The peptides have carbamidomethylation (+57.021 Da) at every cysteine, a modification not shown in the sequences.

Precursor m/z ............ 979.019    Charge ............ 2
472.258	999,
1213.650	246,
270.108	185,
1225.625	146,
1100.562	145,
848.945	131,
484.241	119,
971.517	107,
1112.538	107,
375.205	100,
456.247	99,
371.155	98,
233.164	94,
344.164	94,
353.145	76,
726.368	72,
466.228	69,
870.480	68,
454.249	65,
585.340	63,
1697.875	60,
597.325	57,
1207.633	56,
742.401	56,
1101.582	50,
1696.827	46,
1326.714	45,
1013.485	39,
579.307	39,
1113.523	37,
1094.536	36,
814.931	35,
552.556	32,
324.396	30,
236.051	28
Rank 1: IFPGDTILETGEVIPPMK
Confidence: 99%
Mods: none; Formula: C90H145N19O27S; Calculated monoisotopic mass: 1956.0278 Da; Explained intensity: 70%; Bonds covered: 9 of 17; Precursor neutral mass: 1956.023 Da; Stretches of unproven order: I1-F2, P3-T6, G11-V13, P16-K18
Fragment annotation: 375.205 y3, 472.258 y4, 585.340 y5, 870.480 y8, 971.517 y9, 1100.562 y10, 1213.650 y11, 1326.714 y12, 848.945 y16^2, 454.249 y4-H2O, 726.368 b7-H2O, 233.164 a2, 270.108 internal PGD, 371.155 internal PGDT, 484.241 internal PGDTI, 597.325 internal PGDTIL

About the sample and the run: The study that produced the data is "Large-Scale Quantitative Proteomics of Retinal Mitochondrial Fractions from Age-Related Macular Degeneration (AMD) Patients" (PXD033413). The sample was taken from Homo sapiens. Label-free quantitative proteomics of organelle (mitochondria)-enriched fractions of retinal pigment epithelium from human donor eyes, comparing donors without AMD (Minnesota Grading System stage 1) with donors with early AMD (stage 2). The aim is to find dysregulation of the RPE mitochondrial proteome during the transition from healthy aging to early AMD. Digestion enzyme: trypsin. Recorded on Orbitrap Fusion Lumos.